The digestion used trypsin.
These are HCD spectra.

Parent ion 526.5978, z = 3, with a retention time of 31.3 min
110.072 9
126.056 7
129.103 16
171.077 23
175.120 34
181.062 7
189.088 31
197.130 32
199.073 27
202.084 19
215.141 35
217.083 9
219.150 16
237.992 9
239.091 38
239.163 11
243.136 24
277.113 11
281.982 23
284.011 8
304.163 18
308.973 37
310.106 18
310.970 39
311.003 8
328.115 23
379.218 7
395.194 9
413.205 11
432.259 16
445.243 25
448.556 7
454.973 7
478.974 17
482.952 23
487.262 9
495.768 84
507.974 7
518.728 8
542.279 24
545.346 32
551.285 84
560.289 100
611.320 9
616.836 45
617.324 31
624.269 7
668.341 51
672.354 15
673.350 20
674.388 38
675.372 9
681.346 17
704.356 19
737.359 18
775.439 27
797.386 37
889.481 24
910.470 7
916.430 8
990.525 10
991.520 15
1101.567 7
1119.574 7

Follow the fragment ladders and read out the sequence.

For precursor m/z 526.5978 and charge 3+: neutral mass 1576.772 Da.

y ladder, read from the C-terminal end, beginning with water plus a proton (19.018):
y1 175.120: +156.102 = R
y2 304.163: +129.043 = E
y3 432.259: +128.096 = K
y4 545.346: +113.087 = L/I
y5 674.388: +129.042 = E
y6 775.439: +101.051 = T
y7 889.481: +114.042 = N
y8 990.525: +101.044 = T
y9 1119.574: +129.049 = E
The whole peptide (MH+) lies 458.20 above the last y ion, matching a gap (residues unknown)

Putting the steps together: [gap 458.20]ETNTELKER. This is not a full sequence. L = Leu or Ile.

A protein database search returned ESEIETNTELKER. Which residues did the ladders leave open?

The gap of 458.20 is ESEI, calculated 458.201.
Whole peptide: calculated 1576.758 Da, measured 1576.772.

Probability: 99%
Explained peaks: 175.120 [y1+ +R], 304.163 [y2+ +E], 432.259 [y3+ +K], 545.346 [y4+ +L], 674.388 [y5+ +E], 775.439 [y6+ +T], 889.481 [y7+ +N], 445.243 [y7++], 990.525 [y8+ +T], 495.768 [y8++], 1119.574 [y9+ +E], 560.289 [y9++], 616.836 [y10++ +I], 217.083 [b2+ +ES], 379.218 [y6-H2O++], 1101.567 [y9-H2O+], 551.285 [y9-H2O++], 672.354 [y11-H2O++], 199.073 [b2-H2O+], 328.115 [b3-H2O+], 189.088 [a2+], 215.141 [int(EI-CO)], 243.136 [int(EI)]